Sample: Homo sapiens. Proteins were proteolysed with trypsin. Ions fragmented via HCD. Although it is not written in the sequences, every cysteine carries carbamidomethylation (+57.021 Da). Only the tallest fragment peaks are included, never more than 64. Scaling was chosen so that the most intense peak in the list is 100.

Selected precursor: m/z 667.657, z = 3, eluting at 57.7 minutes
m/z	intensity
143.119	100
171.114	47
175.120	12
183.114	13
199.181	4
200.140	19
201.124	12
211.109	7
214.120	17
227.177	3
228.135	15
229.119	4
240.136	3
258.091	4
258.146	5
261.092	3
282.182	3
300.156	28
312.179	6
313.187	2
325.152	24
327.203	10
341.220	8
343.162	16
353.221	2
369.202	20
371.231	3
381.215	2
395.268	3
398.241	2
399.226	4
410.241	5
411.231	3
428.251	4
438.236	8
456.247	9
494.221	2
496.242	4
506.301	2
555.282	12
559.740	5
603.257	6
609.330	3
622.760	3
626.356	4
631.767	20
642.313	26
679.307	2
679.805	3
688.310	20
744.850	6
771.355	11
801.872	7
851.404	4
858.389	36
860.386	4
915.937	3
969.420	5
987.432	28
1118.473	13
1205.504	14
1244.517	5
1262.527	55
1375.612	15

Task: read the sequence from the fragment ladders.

The uncharged mass of the precursor at m/z 667.657 (3+) is 1999.949 Da.

y ladder, read from the C-terminal end, beginning with water plus a proton (19.018):
y1 175.120: +156.102 = R
y2 312.179: +137.059 = H
y3 369.202: +57.023 = G
y4 555.282: +186.080 = W
y5 642.313: +87.031 = S
y6 771.355: +129.042 = E
y7 858.389: +87.034 = S
y8 987.432: +129.043 = E
y9 1118.473: +131.041 = M
y10 1205.504: +87.031 = S
y11 1262.527: +57.023 = G
y12 1375.612: +113.085 = L/I
Final y -> MH+: 625.34 = a gap, left open

b ions: N-terminus first, starting mass one proton (1.007):
b2 171.114: +170.107 = a gap (could be A + V, or G + L/I, in either order)
b3 300.156: +129.042 = E
b4 399.226: +99.070 = V
b6 626.356: +227.130 = a gap (could be A + R, or L/I + N, or Q + V, in either order)

What the steps support is <170.107>EV<227.130>LGSMESESWGHR; they leave the rest open. L is written for L/I.

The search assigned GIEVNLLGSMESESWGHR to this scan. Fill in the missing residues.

- GI: calculated 170.106, observed 170.107
- NL: calculated 227.127, observed 227.130
Its calculated mass is 1999.942 Da, and the precursor gives 1999.949.

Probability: 0.99
Peak identities: 143.119 a2 | 171.114 b2 | 175.120 y1 | 199.181 LL-CO internal | 200.140 NL-CO internal | 201.124 EV-CO internal | 211.109 EV-H2O internal | 214.120 VN internal | 227.177 LL internal | 228.135 NL internal | 229.119 EV internal | 240.136 LGS-H2O internal | 258.146 LGS internal | 261.092 ME internal | 300.156 b3 | 312.179 y2 | 325.152 EVN-H2O internal | 327.203 VNL internal | 341.220 NLL internal | 343.162 EVN internal | 369.202 y3 | 371.231 a4 | 381.215 b4-H2O | 398.241 NLLG internal | 399.226 b4 | 456.247 IEVN internal | 494.221 y8++ | 496.242 b5-NH3 | 555.282 y4 | 559.740 y9++ | 603.257 y10++ | 609.330 b6-NH3 | 622.760 y11-H2O++ | 626.356 b6 | 631.767 y11++ | 642.313 y5 | 679.307 y12-H2O++ | 679.805 y12-H2O++ 13C | 688.310 y12++ | 744.850 y13++ | 771.355 y6 | 801.872 y14++ | 851.404 y15++ | 858.389 y7 | 915.937 y16++ | 969.420 y8-H2O | 987.432 y8 | 1118.473 y9 | 1205.504 y10 | 1244.517 y11-H2O | 1262.527 y11 | 1375.612 y12